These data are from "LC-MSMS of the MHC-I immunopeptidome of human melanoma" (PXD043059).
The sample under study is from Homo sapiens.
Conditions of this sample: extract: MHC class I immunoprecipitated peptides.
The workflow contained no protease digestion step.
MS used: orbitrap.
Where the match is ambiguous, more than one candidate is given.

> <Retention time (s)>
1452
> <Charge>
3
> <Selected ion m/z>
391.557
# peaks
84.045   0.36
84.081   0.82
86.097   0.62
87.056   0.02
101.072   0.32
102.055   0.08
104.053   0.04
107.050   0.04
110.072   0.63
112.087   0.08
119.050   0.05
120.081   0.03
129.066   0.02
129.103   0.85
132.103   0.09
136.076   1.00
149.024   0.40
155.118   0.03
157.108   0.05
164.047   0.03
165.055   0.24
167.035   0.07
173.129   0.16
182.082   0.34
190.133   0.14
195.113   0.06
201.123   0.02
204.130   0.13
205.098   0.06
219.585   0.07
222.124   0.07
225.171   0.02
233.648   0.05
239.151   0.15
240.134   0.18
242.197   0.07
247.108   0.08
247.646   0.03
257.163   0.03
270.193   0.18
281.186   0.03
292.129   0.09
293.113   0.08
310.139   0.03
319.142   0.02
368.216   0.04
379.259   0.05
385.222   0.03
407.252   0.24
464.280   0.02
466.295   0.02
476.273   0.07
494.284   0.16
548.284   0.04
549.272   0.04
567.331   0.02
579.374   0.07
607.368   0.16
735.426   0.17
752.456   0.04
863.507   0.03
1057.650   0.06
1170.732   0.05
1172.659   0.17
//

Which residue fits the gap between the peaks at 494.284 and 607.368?
Gap 113.084: leucine or isoleucine (L/I), residue mass 113.084.

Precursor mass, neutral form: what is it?
1171.649 Da; that is (m/z − 1.00728) times 3.

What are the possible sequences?
RIHSLQKQY
Certainty: confident

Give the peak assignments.
imm(Y) = 136.076; imm(K-NH3) = 84.081; imm(H) = 110.072; imm(L/I) = 86.097; imm(Q-NH3) = 84.045; y1 = 182.082; imm(Q) = 101.072; b3 = 407.252; b2 = 270.193; b6 = 735.426; precursor = 1172.659; b5 = 607.368; internal SL-CO = 173.129; b4 = 494.284; b3++ = 204.130; y2-H2O = 292.129; y2-NH3 = 293.113; imm(R-NH3) = 112.087; b4-H2O = 476.273; a2 = 242.197; a5 = 579.374; a3 = 379.259; b6++ = 368.216; y4-NH3 = 549.272; y4-H2O = 548.284; b4++ = 247.646; internal QK = 257.163; y2 = 310.139; internal QKQ = 385.222; internal SL = 201.123

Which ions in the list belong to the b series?
b2, b3, b4, b5 and b6.

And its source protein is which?
Zinc finger protein 445 (ZNF445, P59923), residues 810 to 818.